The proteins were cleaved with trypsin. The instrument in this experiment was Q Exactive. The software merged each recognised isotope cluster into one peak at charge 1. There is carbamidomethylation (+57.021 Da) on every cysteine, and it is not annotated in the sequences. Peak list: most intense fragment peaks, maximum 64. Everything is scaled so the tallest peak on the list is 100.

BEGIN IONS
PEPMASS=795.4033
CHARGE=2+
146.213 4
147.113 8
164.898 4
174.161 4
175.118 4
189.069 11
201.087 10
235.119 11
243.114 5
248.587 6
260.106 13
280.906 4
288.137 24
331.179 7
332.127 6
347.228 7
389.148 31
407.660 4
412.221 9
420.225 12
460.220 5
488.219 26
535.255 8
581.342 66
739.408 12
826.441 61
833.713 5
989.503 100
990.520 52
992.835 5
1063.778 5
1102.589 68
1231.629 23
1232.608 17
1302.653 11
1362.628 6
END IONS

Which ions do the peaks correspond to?
147.11 = y1+ +K, 347.23 = y3+ +TV, 581.34 = y5+ +PH, 739.41 = y7+ +SA, 826.44 = y8+ +S, 989.50 = y9+ +Y, 1102.59 = y10+ +I, 1231.63 = y11+ +E, 288.14 = b3+ +VGM, 488.22 = b5+ +AE, 460.22 = a5+, 189.07 = internal GM, 201.09 = internal AE, 235.12 = internal PH, 260.11 = internal GMA, 332.13 = internal MAE, 389.15 = internal GMAE

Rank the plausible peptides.
VGMAEIYSSAPHTVK (very high)

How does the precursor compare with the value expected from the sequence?
Error in ppm: +0.1 (calculated m/z 795.4032).

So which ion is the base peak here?
The signal at m/z 989.503 corresponds to y9+, namely the last 9 residues (YSSAPHTVK), charge 1+.

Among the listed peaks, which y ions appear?
y1, y3, y5, y7, y8, y9, y10 and y11.

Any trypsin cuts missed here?
None were missed.